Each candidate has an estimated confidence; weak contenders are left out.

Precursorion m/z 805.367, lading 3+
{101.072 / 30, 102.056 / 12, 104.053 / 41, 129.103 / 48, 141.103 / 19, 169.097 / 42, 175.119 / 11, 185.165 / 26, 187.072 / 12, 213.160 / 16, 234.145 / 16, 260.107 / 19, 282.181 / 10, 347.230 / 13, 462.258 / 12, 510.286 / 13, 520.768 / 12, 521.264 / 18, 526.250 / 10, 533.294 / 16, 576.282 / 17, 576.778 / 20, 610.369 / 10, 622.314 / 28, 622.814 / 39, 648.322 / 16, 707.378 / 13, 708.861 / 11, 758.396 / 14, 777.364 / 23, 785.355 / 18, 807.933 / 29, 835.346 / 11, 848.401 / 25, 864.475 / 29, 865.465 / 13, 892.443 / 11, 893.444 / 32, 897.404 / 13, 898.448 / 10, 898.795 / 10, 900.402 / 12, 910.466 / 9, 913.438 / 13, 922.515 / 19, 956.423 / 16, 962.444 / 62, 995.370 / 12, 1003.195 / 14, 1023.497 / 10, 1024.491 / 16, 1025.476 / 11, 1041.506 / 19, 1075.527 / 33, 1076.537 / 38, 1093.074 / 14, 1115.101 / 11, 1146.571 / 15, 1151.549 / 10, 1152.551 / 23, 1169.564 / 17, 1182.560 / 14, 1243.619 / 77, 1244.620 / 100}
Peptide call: ASTNIQDTEGNTPLHLACDEER - 0.40 / DMGYHVSMMADSTSRWAEALR - 0.15
Interpreted peaks for the first candidate: 101.072 [imm. Q]; 102.056 [imm. E]; 175.119 [y(1)]; 835.346 [y(7)]; 900.402 [y(16)^2+]; 1182.560 [y(10)]

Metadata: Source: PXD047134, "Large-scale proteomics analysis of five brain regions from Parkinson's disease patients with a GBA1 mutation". Sample organism: Homo sapiens. The sample: material: brain tissue; clinical group: idiopathic Parkinson's disease. Proteolysis was carried out with trypsin. Instrument used: Q Exactive HF. Fragmentation used: HCD.